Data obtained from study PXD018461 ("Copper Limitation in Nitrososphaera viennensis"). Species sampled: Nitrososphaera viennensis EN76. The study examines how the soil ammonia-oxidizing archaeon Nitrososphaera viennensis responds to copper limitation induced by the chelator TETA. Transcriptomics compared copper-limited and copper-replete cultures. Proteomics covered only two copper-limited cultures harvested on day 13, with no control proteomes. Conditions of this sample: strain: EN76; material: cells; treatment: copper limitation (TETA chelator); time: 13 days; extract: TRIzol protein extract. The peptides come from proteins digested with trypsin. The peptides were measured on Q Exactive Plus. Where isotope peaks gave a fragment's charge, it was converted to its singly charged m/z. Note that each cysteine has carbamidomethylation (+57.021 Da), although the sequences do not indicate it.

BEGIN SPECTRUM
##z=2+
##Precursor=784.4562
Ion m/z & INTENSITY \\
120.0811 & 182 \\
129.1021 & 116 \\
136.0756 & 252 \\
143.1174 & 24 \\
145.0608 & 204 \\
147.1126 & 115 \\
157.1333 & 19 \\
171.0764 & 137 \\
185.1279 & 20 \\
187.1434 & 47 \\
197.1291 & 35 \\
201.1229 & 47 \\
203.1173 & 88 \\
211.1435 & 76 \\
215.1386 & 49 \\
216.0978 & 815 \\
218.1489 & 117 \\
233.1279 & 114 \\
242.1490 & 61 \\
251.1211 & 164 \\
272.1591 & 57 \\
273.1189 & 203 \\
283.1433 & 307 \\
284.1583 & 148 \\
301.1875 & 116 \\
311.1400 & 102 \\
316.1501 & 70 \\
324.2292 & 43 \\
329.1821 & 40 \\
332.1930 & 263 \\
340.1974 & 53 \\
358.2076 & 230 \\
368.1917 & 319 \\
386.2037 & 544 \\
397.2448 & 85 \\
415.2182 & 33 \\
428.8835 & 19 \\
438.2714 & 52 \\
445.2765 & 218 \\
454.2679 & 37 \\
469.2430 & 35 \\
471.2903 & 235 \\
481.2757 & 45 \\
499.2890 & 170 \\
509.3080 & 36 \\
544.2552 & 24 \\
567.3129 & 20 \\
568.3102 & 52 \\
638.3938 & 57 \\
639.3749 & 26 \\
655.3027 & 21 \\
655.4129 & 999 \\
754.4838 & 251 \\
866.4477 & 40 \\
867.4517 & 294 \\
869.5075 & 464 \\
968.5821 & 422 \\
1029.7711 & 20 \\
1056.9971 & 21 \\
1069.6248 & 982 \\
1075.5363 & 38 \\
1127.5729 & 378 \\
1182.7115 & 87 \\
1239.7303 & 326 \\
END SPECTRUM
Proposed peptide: SGALGITVDVPIINAK
Reliability: almost certain
Mods: none; Formula: C70H122N18O22; Calculated monoisotopic mass: 1566.8981 Da; Precursor mass error: -0.2 ppm; Explained intensity: 72%; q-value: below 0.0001
Fragment annotation: 129.1021 [y1-H2O] | 145.0608 [b2] | 147.1126 [y1] | 157.1333 [int(AL-CO)] | 185.1279 [int(AL)] | 187.1434 [int(IT-CO)] | 197.1291 [int(VP)] | 201.1229 [y2-NH3] | 211.1435 [int(PI)] | 215.1386 [int(IT)] | 216.0978 [b3] | 218.1489 [y2] | 242.1490 [int(GAL)] | 272.1591 [int(GIT)] | 301.1875 [a4] | 316.1501 [int(TVD)] | 324.2292 [int(PII)] | 329.1821 [b4] | 332.1930 [y3] | 358.2076 [a5] | 368.1917 [b5-H2O] | 386.2037 [b5] | 415.2182 [int(TVDV)] | 438.2714 [int(PIIN)] | 445.2765 [y4] | 471.2903 [a6] | 481.2757 [b6-H2O] | 499.2890 [b6] | 509.3080 [int(PIINA)] | 655.4129 [y6] | 754.4838 [y7] | 869.5075 [y8] | 968.5821 [y9] | 1069.6248 [y10] | 1182.7115 [y11] | 1239.7303 [y12]